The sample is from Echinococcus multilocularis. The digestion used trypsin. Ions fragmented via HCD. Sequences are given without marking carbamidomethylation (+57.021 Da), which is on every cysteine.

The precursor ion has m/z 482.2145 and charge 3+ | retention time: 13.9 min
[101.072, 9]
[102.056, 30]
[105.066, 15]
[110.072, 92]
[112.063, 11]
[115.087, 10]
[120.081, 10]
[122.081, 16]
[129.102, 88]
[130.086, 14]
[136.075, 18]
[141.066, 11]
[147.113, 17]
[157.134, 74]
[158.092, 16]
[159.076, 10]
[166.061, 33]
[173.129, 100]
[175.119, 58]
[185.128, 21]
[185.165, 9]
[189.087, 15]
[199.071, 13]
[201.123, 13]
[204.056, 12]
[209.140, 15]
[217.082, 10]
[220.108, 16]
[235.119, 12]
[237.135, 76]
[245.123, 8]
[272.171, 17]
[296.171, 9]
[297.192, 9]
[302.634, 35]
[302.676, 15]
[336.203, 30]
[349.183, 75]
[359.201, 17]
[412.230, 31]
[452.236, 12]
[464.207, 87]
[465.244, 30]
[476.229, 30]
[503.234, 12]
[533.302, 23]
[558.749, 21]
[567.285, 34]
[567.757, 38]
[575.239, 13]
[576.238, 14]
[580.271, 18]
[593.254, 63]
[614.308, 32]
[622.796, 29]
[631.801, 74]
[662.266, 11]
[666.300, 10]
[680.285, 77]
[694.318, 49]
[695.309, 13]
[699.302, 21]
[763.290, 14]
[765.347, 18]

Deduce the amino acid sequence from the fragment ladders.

The precursor m/z of 482.2145 at charge 3+ translates to a neutral mass of 1443.622 Da.

y series, C-terminal end first, starting from the mass of water plus a proton (19.018):
y1 175.119: +156.101 = R
y3 349.183: +174.064 = a gap consistent with S + S
y4 464.207: +115.024 = D
y5 593.254: +129.047 = E
y6 680.285: +87.031 = S
What is left from the last y ion to MH+: 764.34 = a gap (residues unknown)

With a proton (1.007) as the starting point, the b ladder from the N-terminus reads:
b2 237.135: +236.128 = possibly H + V (order not shown)
b3 336.203: +99.068 = V
b4 465.244: +129.041 = E
b5 580.271: +115.027 = D
b6 694.318: +114.047 = N
b7 765.347: +71.029 = A

Combined: <236.128>VEDNASED<174.064>R. These steps give only the mass of each gap.

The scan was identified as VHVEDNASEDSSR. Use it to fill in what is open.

The gap of 236.128 is VH, calculated 236.127.
The gap of 174.064 is SS, calculated 174.064.
The peptide's calculated mass is 1443.623 Da.

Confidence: 0.99
Peaks accounted for:
110.072 → H immonium
464.207 → y4
680.285 → y6
237.135 → b2
349.183 → y3
593.254 → y5
175.119 → y1
694.318 → b6
102.056 → E immonium
336.203 → b3
465.244 → b4
765.347 → b7
580.271 → b5
158.092 → y1-NH3
209.140 → a2
189.087 → internal SE-CO
575.239 → y5-H2O
199.071 → internal SE-H2O
141.066 → internal AS-H2O
662.266 → y6-H2O
217.082 → internal SE
159.076 → internal AS
245.123 → y2-NH3